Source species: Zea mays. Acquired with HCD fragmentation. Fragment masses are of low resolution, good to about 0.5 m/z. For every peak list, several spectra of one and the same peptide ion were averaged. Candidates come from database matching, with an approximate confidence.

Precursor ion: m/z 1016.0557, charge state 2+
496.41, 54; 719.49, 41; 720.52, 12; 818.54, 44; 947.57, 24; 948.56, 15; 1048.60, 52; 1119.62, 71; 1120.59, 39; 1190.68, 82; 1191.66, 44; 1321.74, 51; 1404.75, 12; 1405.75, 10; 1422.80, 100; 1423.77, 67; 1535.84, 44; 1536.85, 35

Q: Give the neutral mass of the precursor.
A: Neutral mass = 2 × (m/z − 1.00728) = 2030.097 Da.

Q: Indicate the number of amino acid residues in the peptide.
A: The peptide has 19 residues.

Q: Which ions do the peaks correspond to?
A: y6 719.49, y7 818.54, y8 947.57, y9 1048.60, y10 1119.62, y11 1190.68, y12 1321.74, y13 1422.80, y14 1535.84, b5 496.41, y13-H2O 1404.75, y6 iso1 720.52, y8 iso1 948.56, y10 iso1 1120.59, y11 iso1 1191.66, y13 iso1 1423.77, y14 iso1 1536.85

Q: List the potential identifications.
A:
#1 LLVGLITMAATEVQDDLTK (0.99)

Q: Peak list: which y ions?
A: y6, y7, y8, y9, y10, y11, y12, y13 and y14.